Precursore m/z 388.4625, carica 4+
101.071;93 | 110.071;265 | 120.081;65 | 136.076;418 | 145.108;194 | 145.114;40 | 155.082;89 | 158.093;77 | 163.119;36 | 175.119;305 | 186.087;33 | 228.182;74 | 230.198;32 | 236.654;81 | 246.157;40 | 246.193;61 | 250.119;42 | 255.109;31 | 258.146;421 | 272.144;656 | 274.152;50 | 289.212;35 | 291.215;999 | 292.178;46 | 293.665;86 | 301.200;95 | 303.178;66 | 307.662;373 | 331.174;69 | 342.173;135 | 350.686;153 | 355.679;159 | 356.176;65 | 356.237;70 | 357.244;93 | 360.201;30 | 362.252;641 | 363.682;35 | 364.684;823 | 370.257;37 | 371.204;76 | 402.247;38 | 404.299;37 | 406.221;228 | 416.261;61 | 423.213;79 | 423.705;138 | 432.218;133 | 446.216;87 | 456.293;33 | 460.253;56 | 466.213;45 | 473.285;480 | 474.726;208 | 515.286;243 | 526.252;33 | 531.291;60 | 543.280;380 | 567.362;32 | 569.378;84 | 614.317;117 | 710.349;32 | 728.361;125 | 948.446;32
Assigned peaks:
- y1, 291.215
- b5^2, 364.684
- b3^2, 272.144
- y2, 362.252
- y3-NH3, 473.285
- immonium Y, 136.076
- b3, 543.280
- b4^2, 307.662
- immonium H, 110.071
- a3, 515.286
- b2, 406.221
- b7^2, 474.726
- tag ion, 145.108
- b5-H2O^2, 355.679
- b5, 728.361
- b4, 614.317
- immonium Q, 101.071
- b6^2, 446.216
- internal AN-CO, 158.093
- immonium F, 120.081
- b1, 292.178
- b7-NH3^2, 466.213
- b3-NH3, 526.252
- internal AN, 186.087
- b5-H2O, 710.349
- b7, 948.446
Sequence: [iTRAQ4plex]-FNHANYGLQAK[iTRAQ4plex] (99%)
Molecular formula: C65[13C]6H107N19[15N]2O18
Monoisotopic mass: 1549.8245 Da
Matched intensity: 69%
Cleavages seen: 9 of 10
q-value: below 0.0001
Protein: Flavin-containing monooxygenase (Gm4846, B2RWH8)
Location: 265-275
Measured neutral mass: 1549.821 Da
Residues whose order the peaks leave open: L8-Q9

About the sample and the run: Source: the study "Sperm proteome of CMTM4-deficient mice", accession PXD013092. Organism of origin: Mus musculus. Conditions of this sample: material: sperm; itraq mix: Cmtm4 knockout and wild type. Proteins were cut into peptides with trypsin. Instrument of acquisition: Q Exactive.